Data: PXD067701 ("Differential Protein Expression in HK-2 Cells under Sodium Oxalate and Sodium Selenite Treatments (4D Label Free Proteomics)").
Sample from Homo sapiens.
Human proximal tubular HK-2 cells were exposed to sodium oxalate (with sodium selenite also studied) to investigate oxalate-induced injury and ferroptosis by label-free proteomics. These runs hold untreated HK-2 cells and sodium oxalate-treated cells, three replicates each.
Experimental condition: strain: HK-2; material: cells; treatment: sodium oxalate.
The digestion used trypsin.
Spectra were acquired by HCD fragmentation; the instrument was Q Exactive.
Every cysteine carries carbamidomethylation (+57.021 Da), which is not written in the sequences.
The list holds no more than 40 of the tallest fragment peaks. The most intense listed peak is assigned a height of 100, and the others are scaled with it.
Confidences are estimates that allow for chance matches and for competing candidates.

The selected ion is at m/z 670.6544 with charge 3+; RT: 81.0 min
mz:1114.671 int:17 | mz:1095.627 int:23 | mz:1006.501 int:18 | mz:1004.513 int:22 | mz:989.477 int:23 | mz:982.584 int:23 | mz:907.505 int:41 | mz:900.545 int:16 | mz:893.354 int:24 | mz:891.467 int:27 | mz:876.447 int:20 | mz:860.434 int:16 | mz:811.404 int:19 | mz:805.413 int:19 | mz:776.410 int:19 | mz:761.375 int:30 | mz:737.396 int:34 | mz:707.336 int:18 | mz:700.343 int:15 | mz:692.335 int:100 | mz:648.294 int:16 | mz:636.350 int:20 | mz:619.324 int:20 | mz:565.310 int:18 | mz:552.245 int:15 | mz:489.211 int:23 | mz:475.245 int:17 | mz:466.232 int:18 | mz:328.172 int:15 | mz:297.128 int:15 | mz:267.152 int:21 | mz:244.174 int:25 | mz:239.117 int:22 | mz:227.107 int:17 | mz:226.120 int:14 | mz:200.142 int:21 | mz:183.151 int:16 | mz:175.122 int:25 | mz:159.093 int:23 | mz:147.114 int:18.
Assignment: EPVDEYCIQALPEFDGK
Probability: 90%
Modified residues: only the fixed ones
Calculated monoisotopic mass: 2008.9088 Da
Bond coverage: 8 of 16
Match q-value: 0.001
Protein match: Endoplasmin (HSP90B1, P14625)
Protein positions: 570-586
Organism: Homo sapiens
Neutral mass: 2008.941 Da
Peptide ends: one end was not made by the enzyme
Order taken from the database: E1-P2, V3-C7, P12-E13, F14-G16
Fragment ions: y6+ 692.335, b7+ 893.354, y9+ 1004.513, y8+ 876.447, y7+ 805.413, y4+ 466.232, y1+ 147.114, b2+ 227.107, b5-H2O+ 552.245